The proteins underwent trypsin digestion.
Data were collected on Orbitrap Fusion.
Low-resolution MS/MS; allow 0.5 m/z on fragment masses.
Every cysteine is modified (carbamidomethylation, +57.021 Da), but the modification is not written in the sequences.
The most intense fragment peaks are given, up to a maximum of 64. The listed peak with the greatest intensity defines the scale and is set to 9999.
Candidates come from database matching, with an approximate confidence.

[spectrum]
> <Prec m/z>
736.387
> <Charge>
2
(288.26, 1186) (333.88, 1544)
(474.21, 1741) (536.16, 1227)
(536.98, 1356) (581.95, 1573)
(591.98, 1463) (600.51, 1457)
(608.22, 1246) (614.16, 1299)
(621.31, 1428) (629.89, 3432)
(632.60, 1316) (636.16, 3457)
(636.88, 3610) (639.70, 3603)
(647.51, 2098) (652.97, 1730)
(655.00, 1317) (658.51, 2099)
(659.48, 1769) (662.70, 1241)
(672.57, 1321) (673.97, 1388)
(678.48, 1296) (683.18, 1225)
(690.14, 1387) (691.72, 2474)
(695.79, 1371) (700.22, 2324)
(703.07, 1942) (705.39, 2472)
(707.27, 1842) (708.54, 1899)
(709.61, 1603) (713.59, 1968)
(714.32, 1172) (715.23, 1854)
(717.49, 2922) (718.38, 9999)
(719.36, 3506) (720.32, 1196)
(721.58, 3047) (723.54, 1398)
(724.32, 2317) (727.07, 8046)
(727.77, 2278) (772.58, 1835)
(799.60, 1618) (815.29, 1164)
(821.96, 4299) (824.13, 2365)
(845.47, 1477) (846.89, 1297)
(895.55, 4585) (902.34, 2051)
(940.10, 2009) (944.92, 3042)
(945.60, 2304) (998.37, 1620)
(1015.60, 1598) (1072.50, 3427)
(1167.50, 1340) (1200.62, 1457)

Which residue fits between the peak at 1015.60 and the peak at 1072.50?
The peaks are 56.90 apart, matching glycine (G) with residue mass 57.02.

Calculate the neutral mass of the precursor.
M = (m/z − 1.00728) × 2 = 1470.759 Da.

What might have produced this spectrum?
SLAQGNELNAWLR (0.99)

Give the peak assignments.
  727.07 parent-H2O^2+
  636.16 y11^2+
  1072.50 y9
  700.22 b7
  772.58 y6
  474.21 y3
  998.37 b10
  1015.60 y8
  1200.62 y10
  536.98 y9^2+
  1167.50 b11-NH3
  288.26 y2

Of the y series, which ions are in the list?
y2, y3, y6, y8, y9, y10 and y11.